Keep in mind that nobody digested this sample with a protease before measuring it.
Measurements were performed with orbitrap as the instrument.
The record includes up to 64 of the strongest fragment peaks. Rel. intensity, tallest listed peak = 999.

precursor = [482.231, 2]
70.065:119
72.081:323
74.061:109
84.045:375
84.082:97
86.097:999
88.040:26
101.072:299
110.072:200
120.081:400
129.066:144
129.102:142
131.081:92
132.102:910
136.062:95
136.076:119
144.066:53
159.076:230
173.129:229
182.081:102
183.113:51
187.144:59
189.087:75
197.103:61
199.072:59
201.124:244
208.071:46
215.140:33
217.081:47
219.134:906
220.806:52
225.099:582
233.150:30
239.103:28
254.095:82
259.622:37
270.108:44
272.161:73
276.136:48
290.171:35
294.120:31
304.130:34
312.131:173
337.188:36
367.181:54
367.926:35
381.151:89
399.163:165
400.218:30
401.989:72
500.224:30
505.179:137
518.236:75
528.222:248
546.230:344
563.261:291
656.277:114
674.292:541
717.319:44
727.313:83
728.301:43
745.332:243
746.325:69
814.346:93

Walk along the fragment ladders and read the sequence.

The precursor has m/z 482.231 and charge 2+, which gives a neutral mass of 962.447 Da.

For the y series, read from the C-terminus and start from water plus a proton (19.018):
y1 132.102: +113.084 = L/I
y2 219.134: +87.032 = S
y3 290.171: +71.037 = A
Final y -> MH+: 673.28 = a stretch that the mass alone does not identify

The b series is read from the N-terminus and starts from a proton (1.007):
b2 225.099: +224.092 = a mass that would fit H + S
b3 312.131: +87.032 = S
b4 399.163: +87.032 = S
b5 546.230: +147.067 = F
b6 674.292: +128.062 = Q
b7 745.332: +71.040 = A
From the last b ion up to MH+ less water: 200.11 = a mass that would fit L/I + S, or T + V

Result: (224.092 Da)SSFQASL, incomplete where a mass is shown. L = Leu or Ile.

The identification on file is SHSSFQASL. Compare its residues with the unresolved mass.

224.092 Da is SH, whose residues add up to 224.091.
Peptide mass: 962.446 Da (calculated).

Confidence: near certain, 99%
Ions assigned:
- imm. Q-NH3, 84.045
- imm. L/I, 86.097
- imm. Q, 101.072
- imm. H, 110.072
- imm. F, 120.081
- int(AS-CO), 131.081
- y1, 132.102
- int(AS), 159.076
- a2, 197.103
- y2-H2O, 201.124
- y2, 219.134
- b2, 225.099
- y3-H2O, 272.161
- int(FQ), 276.136
- y3, 290.171
- b3-H2O, 294.120
- b3, 312.131
- b4-H2O, 381.151
- b4, 399.163
- y4-H2O, 400.218
- a5, 518.236
- b5-H2O, 528.222
- b5, 546.230
- b6-H2O, 656.277
- b6, 674.292
- b7-H2O, 727.313
- b7-NH3, 728.301
- b7, 745.332
- b8-H2O, 814.346